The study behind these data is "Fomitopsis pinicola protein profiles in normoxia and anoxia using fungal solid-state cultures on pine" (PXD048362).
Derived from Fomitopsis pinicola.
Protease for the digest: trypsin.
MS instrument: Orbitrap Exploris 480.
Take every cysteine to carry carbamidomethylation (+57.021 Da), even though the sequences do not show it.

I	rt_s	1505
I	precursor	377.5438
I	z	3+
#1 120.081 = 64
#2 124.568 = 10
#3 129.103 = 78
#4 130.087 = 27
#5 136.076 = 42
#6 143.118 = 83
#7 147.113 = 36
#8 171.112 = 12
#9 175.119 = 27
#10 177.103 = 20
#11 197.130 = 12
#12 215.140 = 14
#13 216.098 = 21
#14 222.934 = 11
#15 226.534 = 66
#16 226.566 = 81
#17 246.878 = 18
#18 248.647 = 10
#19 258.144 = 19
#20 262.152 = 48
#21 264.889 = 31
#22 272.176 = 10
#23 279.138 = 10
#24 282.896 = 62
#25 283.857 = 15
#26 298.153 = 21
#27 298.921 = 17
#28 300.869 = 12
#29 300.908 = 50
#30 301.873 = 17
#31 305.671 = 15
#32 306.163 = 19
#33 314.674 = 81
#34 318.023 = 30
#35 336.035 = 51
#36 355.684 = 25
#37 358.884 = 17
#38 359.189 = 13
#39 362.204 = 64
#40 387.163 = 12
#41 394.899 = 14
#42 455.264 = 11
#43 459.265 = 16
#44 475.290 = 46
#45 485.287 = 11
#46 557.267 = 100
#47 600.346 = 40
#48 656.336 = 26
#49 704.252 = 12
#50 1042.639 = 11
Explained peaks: {"129.103": "y1-H2O", "130.087": "y1-NH3", "143.118": "a2", "147.113": "y1", "171.112": "b2", "258.144": "y2-NH3", "279.138": "b5 2+", "362.204": "y3", "387.163": "internal RDD", "475.290": "y4", "557.267": "b5", "656.336": "b6"}
Candidate: GLRDDVLSQK, almost certain, 99%
PTMs: none; Theoretical neutral mass: 1129.6091 Da; Error: +0.4 ppm; Bond coverage: 5 of 9; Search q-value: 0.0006; Precursor neutral mass: 1129.610 Da; Residues whose order the peaks leave open: G1-L2, R3-D5, S8-Q9